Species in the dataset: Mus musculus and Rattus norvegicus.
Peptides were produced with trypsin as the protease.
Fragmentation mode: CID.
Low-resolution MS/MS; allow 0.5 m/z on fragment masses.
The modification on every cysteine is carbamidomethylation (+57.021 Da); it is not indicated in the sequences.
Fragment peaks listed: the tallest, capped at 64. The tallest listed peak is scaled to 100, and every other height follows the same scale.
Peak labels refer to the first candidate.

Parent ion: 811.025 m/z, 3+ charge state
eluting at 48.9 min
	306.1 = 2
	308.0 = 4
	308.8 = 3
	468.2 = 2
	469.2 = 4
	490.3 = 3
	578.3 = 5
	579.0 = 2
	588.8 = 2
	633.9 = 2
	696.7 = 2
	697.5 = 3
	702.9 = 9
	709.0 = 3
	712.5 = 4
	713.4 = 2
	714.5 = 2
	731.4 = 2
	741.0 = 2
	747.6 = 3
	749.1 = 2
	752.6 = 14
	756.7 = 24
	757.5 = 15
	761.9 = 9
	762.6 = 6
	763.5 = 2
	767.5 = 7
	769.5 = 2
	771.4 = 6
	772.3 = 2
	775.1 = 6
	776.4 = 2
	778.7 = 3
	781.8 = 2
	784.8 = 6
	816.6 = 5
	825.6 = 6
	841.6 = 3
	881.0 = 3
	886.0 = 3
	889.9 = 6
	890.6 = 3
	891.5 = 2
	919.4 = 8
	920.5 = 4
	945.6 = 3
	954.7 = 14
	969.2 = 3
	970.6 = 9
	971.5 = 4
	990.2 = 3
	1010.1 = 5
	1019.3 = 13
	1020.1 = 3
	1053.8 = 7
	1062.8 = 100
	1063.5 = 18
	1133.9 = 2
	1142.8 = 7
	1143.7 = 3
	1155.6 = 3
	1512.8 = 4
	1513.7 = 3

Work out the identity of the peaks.
b2+	308.0
y18-H2O+++	702.9
y6+	712.5
b12++	731.4
y14++	825.6
y7+	841.6
b7+	919.4
b7+ iso1	920.5
y16++	954.7
y8+	970.6
y8+ iso1	971.5
y17++ or b17++	1019.3
y18++	1062.8
y10+	1155.6
y13+	1512.8
y13+ iso1	1513.7

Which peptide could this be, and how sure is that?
{"FCSEEEHPMEGKEEFVATFK": "very strong"}

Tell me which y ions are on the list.
y6, y7, y8, y10, y13, y14, y16 and y18.

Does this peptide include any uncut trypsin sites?
Missed cleavage count: 1; located after K12.

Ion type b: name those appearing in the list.
b2, b7 and b12.